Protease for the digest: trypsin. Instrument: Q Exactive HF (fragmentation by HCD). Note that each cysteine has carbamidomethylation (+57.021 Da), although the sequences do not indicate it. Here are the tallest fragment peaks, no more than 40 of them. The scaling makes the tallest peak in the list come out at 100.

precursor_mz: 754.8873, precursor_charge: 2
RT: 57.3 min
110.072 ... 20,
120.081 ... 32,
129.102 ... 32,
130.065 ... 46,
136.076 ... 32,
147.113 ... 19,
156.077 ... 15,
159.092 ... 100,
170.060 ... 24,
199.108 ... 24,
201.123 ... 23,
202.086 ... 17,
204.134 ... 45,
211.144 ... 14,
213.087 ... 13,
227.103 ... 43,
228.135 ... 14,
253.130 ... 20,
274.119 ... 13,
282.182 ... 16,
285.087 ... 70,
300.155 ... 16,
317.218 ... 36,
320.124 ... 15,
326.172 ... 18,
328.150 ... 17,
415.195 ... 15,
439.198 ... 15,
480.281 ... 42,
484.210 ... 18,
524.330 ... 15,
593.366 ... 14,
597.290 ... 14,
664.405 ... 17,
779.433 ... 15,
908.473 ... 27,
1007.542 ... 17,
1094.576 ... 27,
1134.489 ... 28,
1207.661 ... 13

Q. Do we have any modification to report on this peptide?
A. No modification to report.

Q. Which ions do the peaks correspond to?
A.
  129.102 y1-H2O
  136.076 imm(Y)
  147.113 y1
  159.092 imm(W)
  201.123 internal LS
  204.134 y2
  274.119 a2
  300.155 internal DAL
  317.218 y3
  415.195 b3
  480.281 y4
  593.366 y5
  664.405 y6
  779.433 y7
  908.473 y8
  1007.542 y9
  1094.576 y10
  1207.661 y11

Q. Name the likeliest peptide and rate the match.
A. WDLSVEDALYLGK
Est. probability: 0.99
Runners-up: none found

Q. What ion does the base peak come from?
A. m/z: 159.092 | Ion: imm(W) | Description: the immonium ion of tryptophan